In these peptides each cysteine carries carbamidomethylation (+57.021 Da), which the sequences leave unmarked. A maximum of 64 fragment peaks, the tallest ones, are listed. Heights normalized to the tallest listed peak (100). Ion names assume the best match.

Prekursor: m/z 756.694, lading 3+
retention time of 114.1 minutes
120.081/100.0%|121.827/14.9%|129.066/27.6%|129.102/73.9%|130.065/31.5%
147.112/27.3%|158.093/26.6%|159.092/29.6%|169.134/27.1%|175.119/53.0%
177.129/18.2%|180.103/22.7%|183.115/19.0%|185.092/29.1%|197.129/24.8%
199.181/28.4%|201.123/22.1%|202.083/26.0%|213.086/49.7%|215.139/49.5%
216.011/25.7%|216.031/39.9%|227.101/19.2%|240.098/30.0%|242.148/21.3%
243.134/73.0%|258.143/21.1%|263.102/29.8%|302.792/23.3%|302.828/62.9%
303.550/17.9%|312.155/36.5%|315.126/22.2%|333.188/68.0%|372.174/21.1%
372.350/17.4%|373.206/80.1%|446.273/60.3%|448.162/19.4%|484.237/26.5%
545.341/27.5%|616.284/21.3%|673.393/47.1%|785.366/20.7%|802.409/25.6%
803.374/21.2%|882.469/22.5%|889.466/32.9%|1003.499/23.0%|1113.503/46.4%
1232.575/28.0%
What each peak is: 147.112 -> y1 | 373.206 -> y3 | 616.284 -> y5 | 1113.503 -> y9 | 243.134 -> b2 | 372.174 -> b3 | 785.366 -> b7 | 129.102 -> y1-H2O | 258.143 -> y2-H2O | 130.065 -> y2-NH3 2+ | 484.237 -> y4-H2O | 215.139 -> a2 | 312.155 -> int(PDV) | 315.126 -> int(NAE) | 159.092 -> imm. W
Peptide: LEEVNAELEQPDVWNEPEK 90%
Theoretical neutral mass: 2267.0594 Da | Intensity explained: 34% | Protein's organism: Proteus mirabilis | Order not shown by the fragments: L1-E2, V4-E7, L8-Q10, P11-W14, N15-E16, P17-E18

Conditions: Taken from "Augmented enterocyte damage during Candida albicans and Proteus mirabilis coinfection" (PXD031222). Species in the dataset: Candida albicans and Proteus mirabilis HI4320. Sample details: strain: HI4320; medium: KBM cell culture medium; treatment: none (unconditioned medium); time: 5 h. The proteins were cleaved with trypsin. MS used: Q Exactive HF.